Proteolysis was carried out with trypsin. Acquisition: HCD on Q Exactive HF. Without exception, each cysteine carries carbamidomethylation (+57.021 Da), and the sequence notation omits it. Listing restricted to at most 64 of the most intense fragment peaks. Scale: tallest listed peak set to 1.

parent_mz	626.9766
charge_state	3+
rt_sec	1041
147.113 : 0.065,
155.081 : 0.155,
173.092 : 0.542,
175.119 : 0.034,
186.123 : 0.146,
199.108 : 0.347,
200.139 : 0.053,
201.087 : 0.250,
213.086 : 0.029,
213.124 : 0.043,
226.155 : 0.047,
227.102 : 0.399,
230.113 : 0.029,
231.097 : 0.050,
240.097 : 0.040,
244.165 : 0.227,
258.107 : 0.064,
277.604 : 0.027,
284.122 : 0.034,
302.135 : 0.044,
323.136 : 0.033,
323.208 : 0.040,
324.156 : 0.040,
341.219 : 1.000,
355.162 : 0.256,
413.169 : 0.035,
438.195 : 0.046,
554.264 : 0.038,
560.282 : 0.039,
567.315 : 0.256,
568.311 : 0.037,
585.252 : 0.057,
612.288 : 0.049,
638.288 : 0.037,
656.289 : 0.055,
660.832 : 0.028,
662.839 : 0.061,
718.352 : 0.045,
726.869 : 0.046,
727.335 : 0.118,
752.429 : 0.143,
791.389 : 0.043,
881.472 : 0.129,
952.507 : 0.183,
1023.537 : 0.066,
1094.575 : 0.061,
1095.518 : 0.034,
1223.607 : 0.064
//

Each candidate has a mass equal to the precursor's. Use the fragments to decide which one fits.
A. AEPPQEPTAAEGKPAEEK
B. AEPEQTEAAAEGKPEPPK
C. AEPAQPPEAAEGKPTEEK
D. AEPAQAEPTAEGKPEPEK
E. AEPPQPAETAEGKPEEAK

AEPEQTEAAAEGKPEPPK, choice B.

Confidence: 0.99
Peak assignments:
* 147.113 = y1
* 173.092 = a2
* 186.123 = GK internal
* 199.108 = EP-CO internal
* 201.087 = b2
* 213.086 = TE-H2O internal
* 226.155 = y2-H2O
* 227.102 = EP internal
* 230.113 = QT internal
* 231.097 = TE internal
* 240.097 = EQ-H2O internal
* 244.165 = y2
* 258.107 = EQ internal
* 284.122 = TEA-H2O internal
* 302.135 = TEA internal
* 323.208 = y3-H2O
* 324.156 = PEP internal
* 341.219 = y3
* 355.162 = PEQ internal
* 560.282 = y16+++
* 567.315 = y5
* 585.252 = PEQTE internal
* 656.289 = b6
* 662.839 = y13++
* 718.352 = y14-NH3++
* 726.869 = y14++
* 752.429 = y7
* 791.389 = y15++
* 881.472 = y8
* 952.507 = y9
* 1023.537 = y10
* 1094.575 = y11